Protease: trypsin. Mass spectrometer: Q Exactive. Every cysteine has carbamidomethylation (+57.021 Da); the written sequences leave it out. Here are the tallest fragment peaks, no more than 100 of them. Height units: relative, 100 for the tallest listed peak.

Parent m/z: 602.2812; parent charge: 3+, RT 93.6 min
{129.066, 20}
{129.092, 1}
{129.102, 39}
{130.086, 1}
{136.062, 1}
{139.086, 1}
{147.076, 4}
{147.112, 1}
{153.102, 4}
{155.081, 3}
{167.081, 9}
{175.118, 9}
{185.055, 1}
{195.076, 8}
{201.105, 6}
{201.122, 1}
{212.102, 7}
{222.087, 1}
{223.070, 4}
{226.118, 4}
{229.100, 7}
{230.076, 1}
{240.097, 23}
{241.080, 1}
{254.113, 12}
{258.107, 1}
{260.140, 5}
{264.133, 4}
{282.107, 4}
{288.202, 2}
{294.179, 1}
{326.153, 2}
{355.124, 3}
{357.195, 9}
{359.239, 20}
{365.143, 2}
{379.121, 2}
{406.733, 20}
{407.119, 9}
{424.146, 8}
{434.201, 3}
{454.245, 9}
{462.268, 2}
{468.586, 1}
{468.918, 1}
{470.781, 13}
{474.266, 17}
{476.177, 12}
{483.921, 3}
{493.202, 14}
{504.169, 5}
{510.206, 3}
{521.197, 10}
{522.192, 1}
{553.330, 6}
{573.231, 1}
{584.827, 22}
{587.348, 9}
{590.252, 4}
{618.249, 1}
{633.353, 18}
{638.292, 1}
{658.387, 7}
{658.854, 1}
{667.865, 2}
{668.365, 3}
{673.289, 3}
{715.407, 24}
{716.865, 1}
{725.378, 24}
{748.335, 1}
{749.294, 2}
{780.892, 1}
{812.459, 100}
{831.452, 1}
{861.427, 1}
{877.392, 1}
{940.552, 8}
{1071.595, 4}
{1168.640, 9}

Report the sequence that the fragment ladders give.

In neutral form, the 3+ precursor at m/z 602.2812 has a mass of 1803.822 Da.

Starting from water plus a proton (19.018), the y series reads from the C-terminus:
y1 175.118: +156.100 = R
y2 288.202: +113.084 = L/I
y3 359.239: +71.037 = A
y4 474.266: +115.027 = D
y5 587.348: +113.082 = L/I
y6 658.387: +71.039 = A
y7 715.407: +57.020 = G
y8 812.459: +97.052 = P
y9 940.552: +128.093 = K
y10 1071.595: +131.043 = M
y11 1168.640: +97.045 = P
Taking the last y ion from MH+ leaves 636.19 = a gap, not read here

Combined: <636.19>PMKPGALDALR. These steps give only the mass of each gap. Read L as L or I.

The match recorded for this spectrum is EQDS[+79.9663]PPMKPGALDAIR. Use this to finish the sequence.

EQDS[+79.9663]P weighs 636.179, for the gap of 636.19.
Total: 1803.823 Da calculated, 1803.822 Da from the precursor.

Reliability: 99%
Assignments: 175.118 y1+; 288.202 y2+; 359.239 y3+; 474.266 y4+; 587.348 y5+; 294.179 y5++; 658.387 y6+; 715.407 y7+; 812.459 y8+; 406.733 y8++; 940.552 y9+; 470.781 y9++; 1071.595 y10+; 1168.640 y11+; 584.827 y11++; 633.353 y12++; 258.107 b2+; 462.268 y9-NH3++; 667.865 y13-H3PO4++; 725.378 y14-H3PO4++; 240.097 b2-H2O+; 241.080 b2-NH3+; 355.124 b3-H2O+; 129.066 internal GA; 155.081 internal PG; 201.105 internal PM-CO; 226.118 internal PGA; 229.100 internal PM; 260.140 internal MK; 326.153 internal PPM; 357.195 internal PMK; 454.245 internal PPMK